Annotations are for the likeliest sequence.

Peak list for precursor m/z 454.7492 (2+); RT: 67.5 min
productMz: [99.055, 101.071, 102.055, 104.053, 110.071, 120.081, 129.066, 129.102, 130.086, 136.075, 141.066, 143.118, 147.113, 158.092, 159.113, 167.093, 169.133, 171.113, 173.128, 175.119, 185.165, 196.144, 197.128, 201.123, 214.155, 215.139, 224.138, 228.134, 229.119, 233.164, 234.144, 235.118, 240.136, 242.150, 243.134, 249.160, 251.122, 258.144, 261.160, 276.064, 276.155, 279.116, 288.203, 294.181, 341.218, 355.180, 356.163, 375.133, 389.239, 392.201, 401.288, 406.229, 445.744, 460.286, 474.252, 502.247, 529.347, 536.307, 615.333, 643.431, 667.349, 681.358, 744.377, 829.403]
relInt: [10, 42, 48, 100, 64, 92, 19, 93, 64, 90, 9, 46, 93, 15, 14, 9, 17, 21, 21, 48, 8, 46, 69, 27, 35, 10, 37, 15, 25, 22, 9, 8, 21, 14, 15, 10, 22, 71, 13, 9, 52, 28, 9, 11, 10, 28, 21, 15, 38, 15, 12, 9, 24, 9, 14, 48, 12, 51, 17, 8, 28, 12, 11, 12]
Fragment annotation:
147.11	y1 +K
276.16	y2 +E
389.24	y3 +I
536.31	y4 +F
667.35	y5 +M
242.15	b2 +QL
129.10	y1-18
130.09	y1-17
258.14	y2-18
224.14	b2-18
355.18	b3-18
356.16	b3-17
502.25	b4-18
615.33	b5-18
744.38	b6-18
101.07	a1
214.16	a2
445.74	precursor-18^2
215.14	internal-IE-28
233.16	internal-FI-28
243.13	internal-IE
251.12	internal-MF-28
261.16	internal-FI
279.12	internal-MF
392.20	internal-LMF
102.06	imm. E
104.05	imm. M
120.08	imm. F
Peptide: QLMFIEK
Probability: 99%
Molecular formula: C42H69N9O11S
Monoisotopic mass: 907.4837 Da
Explained intensity: 60%
Cleavages seen: 5 of 6
Organism: Cupriavidus metallidurans
Neutral mass: 907.484 Da
Order not fixed by the main ion series: Q1-L2

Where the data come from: The sample material stems from Cupriavidus metallidurans CH34. Proteins were digested with trypsin. Instrument: Orbitrap Exploris 480 (fragmentation by HCD).